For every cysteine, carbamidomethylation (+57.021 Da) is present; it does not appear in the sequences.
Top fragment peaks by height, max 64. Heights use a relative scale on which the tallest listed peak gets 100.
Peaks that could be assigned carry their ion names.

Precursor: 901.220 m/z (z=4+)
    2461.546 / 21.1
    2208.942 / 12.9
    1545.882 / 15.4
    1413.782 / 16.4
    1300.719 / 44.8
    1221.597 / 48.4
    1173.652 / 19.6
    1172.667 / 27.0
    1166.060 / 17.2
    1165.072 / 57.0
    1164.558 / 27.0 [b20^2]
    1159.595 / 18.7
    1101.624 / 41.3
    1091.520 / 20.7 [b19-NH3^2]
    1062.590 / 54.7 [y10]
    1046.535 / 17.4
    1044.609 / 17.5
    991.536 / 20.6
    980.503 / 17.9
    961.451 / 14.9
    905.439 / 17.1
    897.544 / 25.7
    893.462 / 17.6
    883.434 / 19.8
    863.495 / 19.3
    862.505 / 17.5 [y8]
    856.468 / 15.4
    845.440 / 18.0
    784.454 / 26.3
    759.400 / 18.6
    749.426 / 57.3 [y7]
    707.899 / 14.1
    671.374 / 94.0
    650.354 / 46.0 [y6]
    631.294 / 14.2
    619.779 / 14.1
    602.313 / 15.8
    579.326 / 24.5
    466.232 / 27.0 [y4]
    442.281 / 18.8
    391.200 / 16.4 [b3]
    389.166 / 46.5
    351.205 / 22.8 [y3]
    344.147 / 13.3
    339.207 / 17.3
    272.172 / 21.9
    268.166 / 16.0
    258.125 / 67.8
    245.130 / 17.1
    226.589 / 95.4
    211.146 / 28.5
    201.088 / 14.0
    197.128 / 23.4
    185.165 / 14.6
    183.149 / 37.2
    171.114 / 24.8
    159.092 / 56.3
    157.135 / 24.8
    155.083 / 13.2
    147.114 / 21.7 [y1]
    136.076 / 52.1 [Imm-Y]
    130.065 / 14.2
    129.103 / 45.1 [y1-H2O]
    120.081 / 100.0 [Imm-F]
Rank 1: FKDPENTTLYILDKFDGNSELVAELVALN(deam)GFK [90%]
Molecular formula: C165H253N37O53
Backbone bonds with an ion: 9 of 31
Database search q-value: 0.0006
Order not shown by the fragments: F1-D3, P4-E20, L21-V22, A23-E24, A27-L28, G30-F31

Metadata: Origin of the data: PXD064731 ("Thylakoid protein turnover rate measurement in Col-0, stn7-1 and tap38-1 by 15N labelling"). The specimen is from Arabidopsis thaliana. The sample: strain: Col-0; genotype: wild type; treatment: 15N metabolic labelling. The protease used was trypsin. Spectra from Orbitrap Exploris 240, fragmentation method HCD.